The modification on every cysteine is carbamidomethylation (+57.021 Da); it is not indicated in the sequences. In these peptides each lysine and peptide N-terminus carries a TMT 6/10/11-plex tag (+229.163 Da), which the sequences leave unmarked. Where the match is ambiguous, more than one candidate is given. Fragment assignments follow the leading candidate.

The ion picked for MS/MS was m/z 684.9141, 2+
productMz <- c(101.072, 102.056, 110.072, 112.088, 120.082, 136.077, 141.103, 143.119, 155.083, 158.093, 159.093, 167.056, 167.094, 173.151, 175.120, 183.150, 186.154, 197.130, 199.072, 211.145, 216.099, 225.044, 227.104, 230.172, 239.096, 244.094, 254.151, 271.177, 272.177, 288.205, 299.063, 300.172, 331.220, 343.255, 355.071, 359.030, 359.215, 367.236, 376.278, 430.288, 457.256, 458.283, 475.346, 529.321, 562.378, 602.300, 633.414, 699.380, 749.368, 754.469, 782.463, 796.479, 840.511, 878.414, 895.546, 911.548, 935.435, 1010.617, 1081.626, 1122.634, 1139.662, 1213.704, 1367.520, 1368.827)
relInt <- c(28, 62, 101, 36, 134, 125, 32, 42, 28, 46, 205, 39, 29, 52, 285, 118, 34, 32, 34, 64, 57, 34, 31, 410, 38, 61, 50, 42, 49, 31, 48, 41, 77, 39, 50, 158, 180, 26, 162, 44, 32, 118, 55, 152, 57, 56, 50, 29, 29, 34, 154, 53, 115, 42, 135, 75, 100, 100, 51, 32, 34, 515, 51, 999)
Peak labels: 175.120 -> y1 +R, 288.205 -> y2 +L, 840.511 -> y7, 911.548 -> y8 +A, 1010.617 -> y9 +V, 359.215 -> b1 +E, 458.283 -> b2 +V, 529.321 -> b3 +A, 782.463 -> b6 +PGV, 895.546 -> b7 +L, 1081.626 -> b8 +W, 158.093 -> y1-NH3, 271.177 -> y2-NH3, 457.256 -> y3-NH3, 331.220 -> a1, 430.288 -> a2, 754.469 -> a6, 1368.827 -> prec, 254.151 -> PGV internal, 367.236 -> PGVL internal, 102.056 -> imm(E), 112.088 -> imm(R-NH3), 159.093 -> imm(W), 230.172 -> tag ion
Peptide: EVAPGVLWLR (99%)
PTMs: only the fixed ones
Molecular formula: C62[13C]4H106N15[15N]O15
Monoisotopic mass: 1367.8128 Da
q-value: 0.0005
Source protein: MBL fold metallo-hydrolase (H16_B1182, Q0K201)
Precursor neutral mass: 1367.814 Da
Residues whose order the peaks leave open: P4-V6

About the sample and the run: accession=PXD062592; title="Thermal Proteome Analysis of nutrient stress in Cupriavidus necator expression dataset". Sample organism: Cupriavidus necator H16. Conditions of this sample: strain: H16; material: cells. The peptides come from proteins digested with trypsin. Data acquired on Q Exactive. Fragment peaks have been charge-reduced to 1+ wherever their charge could be determined.